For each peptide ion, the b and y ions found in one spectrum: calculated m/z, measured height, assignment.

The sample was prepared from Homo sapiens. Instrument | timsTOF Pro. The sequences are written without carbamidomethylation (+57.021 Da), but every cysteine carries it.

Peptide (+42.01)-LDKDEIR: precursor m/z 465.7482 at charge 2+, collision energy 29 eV
* 288.203  29 <y2+>
* 399.224  29 <b3+>
* 417.246  40 <y3+>
* 514.251  82 <b4+>
* 532.273  33 <y4+>
* 643.293  100 <b5+>
* 660.367  61 <y5+>
* 756.377  26 <b6+>
* 775.394  43 <y6+>

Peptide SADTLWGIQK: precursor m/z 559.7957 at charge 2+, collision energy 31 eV
* 274.103  23 <b3+>
* 275.171  26 <y2+>
* 375.151  44 <b4+>
* 388.255  26 <y3+>
* 445.277  56 <y4+>
* 488.235  37 <b5+>
* 631.356  56 <y5+>
* 674.314  14 <b6+>
* 731.336  15 <b7+>
* 744.440  100 <y6+>
* 844.420  21 <b8+>
* 845.488  91 <y7+>
* 960.515  70 <y8+>
* 1031.552  16 <y9+>

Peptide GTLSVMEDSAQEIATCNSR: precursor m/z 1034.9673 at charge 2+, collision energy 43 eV
* 376.194  100 <y3+>
* 536.225  59 <y4+>
* 637.272  83 <y5+>
* 708.309  55 <y6+>
* 718.344  60 <b7+>
* 821.393  44 <y7+>
* 833.371  52 <b8+>
* 920.403  65 <b9+>
* 950.436  64 <y8+>
* 991.440  37 <b10+>
* 1119.499  48 <b11+>
* 1149.532  84 <y10+>
* 1236.564  7 <y11+>
* 1361.625  64 <b13+>

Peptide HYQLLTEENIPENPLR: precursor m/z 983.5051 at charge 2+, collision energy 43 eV
* 301.130  100 <b2+>
* 429.188  69 <b3+>
* 628.341  26 <y5+>
* 655.356  84 <b5+>
* 725.394  90 <y6+>
* 952.521  40 <y8+>
* 1424.738  55 <y12+>

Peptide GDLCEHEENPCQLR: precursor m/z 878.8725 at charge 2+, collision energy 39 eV
* 575.213  52 <b5+>
* 673.345  87 <y5+>
* 712.272  100 <b6+>
* 841.315  61 <b7+>
* 916.431  79 <y7+>
* 970.357  57 <b8+>
* 1045.473  72 <y8+>
* 1084.400  54 <b9+>
* 1182.532  44 <y9+>

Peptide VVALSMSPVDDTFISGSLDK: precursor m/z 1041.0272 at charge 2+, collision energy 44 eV
* 470.297  100 <b5+>
* 601.338  79 <b6+>
* 606.309  72 <y6+>
* 688.370  60 <b7+>
* 719.393  37 <y7+>
* 884.491  57 <b9+>
* 1197.563  31 <y11+>
* 1393.685  13 <y13+>
* 1698.789  41 <y16+>

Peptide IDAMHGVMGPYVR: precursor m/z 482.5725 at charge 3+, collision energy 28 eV
* 267.655  48 <y4++>
* 300.155  30 <b3+>
* 437.251  19 <y3+>
* 508.261  74 <y9++>
* 534.303  29 <y4+>
* 568.255  40 <b5+>
* 591.325  100 <y5+>
* 609.300  52 <y11++>
* 625.276  32 <b6+>
* 666.813  36 <y12++>
* 722.365  83 <y6+>
* 724.345  13 <b7+>
* 821.434  29 <y7+>
* 878.455  62 <y8+>
* 1015.514  15 <y9+>
* 1146.555  16 <y10+>

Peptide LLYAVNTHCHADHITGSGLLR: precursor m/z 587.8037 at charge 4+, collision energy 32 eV
* 227.175  13 <b2+>
* 288.203  12 <y2+>
* 390.239  16 <b3+>
* 401.287  13 <y3+>
* 458.309  14 <y4+>
* 461.276  9 <b4+>
* 477.280  25 <y9++>
* 534.793  14 <y10++>
* 545.341  33 <y5+>
* 560.344  11 <b5+>
* 570.312  22 <y11++>
* 602.362  61 <y6+>
* 638.841  37 <y12++>
* 703.410  100 <y7+>
* 718.857  42 <y13++>
* 766.857  22 <b13++>
* 787.386  32 <y14++>
* 816.494  97 <y8+>
* 823.399  5 <b14++>
* 837.910  9 <y15++>
* 873.923  17 <b15++>
* 894.932  49 <y16++>
* 902.433  8 <b16++>
* 944.466  31 <y17++>
* 945.949  24 <b17++>
* 953.553  37 <y9+>
* 974.460  11 <b18++>
* 979.984  29 <y18++>
* 1061.516  6 <y19++>
* 1068.580  26 <y10+>
* 1087.544  5 <b20++>
* 1139.617  16 <y11+>
* 1276.676  11 <y12+>
* 1280.620  8 <b11+>
* 1436.706  12 <y13+>

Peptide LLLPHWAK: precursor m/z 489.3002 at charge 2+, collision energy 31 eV
* 227.175  33 <b2+>
* 404.229  39 <y3+>
* 541.288  100 <y4+>
* 638.341  75 <y5+>
* 751.425  16 <y6+>
* 864.509  41 <y7+>

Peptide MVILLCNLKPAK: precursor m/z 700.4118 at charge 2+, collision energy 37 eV
* 231.116  45 <b2+>
* 315.203  45 <y3+>
* 344.200  36 <b3+>
* 443.298  33 <y4+>
* 457.284  100 <b4+>
* 556.382  38 <y5+>
* 570.368  27 <b5+>
* 670.425  24 <y6+>
* 730.399  43 <b6+>
* 830.455  94 <y7+>
* 943.539  53 <y8+>
* 957.526  22 <b8+>
* 1056.623  24 <y9+>
* 1169.708  48 <y10+>
* 1253.711  15 <b11+>

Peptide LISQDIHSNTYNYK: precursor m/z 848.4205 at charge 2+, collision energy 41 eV
* 310.176  48 <y2+>
* 424.219  100 <y3+>
* 557.293  83 <b5+>
* 688.330  50 <y5+>
* 802.373  18 <y6+>
* 807.436  37 <b7+>
* 889.405  50 <y7+>
* 1008.511  9 <b9+>
* 1026.464  23 <y8+>
* 1254.575  64 <y10+>
* 1382.634  47 <y11+>
* 1386.665  74 <b12+>

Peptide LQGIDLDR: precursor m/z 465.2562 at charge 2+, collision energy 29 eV
* 299.171  22 <b3+>
* 403.230  31 <y3+>
* 518.257  44 <y4+>
* 631.341  53 <y5+>
* 688.362  100 <y6+>
* 816.421  56 <y7+>